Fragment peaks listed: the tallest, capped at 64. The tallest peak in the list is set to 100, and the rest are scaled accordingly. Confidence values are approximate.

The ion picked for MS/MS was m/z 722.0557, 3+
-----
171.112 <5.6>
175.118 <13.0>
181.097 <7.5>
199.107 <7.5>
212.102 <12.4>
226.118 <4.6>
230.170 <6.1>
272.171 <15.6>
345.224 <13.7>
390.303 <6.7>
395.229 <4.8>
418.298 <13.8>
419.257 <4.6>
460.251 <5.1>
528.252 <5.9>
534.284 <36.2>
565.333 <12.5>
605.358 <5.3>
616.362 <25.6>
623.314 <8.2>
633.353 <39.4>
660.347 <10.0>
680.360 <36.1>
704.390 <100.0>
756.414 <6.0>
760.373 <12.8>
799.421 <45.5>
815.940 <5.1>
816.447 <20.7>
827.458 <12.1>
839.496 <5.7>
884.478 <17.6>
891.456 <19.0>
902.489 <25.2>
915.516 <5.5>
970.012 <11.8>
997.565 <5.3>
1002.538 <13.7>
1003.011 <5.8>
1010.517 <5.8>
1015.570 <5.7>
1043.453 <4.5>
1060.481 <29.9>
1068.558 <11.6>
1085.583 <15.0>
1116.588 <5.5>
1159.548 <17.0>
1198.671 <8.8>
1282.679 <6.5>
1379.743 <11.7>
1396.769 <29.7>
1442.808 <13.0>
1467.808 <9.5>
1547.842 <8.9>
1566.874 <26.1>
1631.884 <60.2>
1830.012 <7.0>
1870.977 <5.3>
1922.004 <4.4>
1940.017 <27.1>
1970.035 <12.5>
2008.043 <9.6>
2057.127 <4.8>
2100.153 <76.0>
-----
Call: (tmtpro)-NDVAPTLM(ox)SVPQYRPR
Conf.: firm
Precursor mass error: +1.0 ppm; Matched intensity: 44%; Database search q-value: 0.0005; Source protein: Cadherin-1 (Cdh1, P09803); Protein positions: 787-802; Organism: Mus musculus; Observed mass: 2163.145 Da
Interpreted peaks: y1 (175.118), y2 (272.171), b1 (419.257), b2 (534.284), a3 (605.358), b3 (633.353), b4 (704.390), y6-NH3 (799.421), y14 2+ (815.940), y6 (816.447), b6-H2O (884.478), b6 (902.489), y7 (915.516), b7-H2O (997.565), y8 (1002.538), b7 (1015.570), y9-CH4SO (1085.583), y10-CH4SO (1198.671), y12-CH4SO (1396.769), y13-CH4SO (1467.808), y14-CH4SO (1566.874)

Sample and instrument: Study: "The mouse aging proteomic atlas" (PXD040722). The sample derives from Mus musculus. Recorded for this sample: strain: C57BL/6J; genotype: wild type; mixed in run: ages 6, 15, 24 and 30 months. Proteins were proteolysed with trypsin. Acquisition instrument: Orbitrap Fusion Lumos.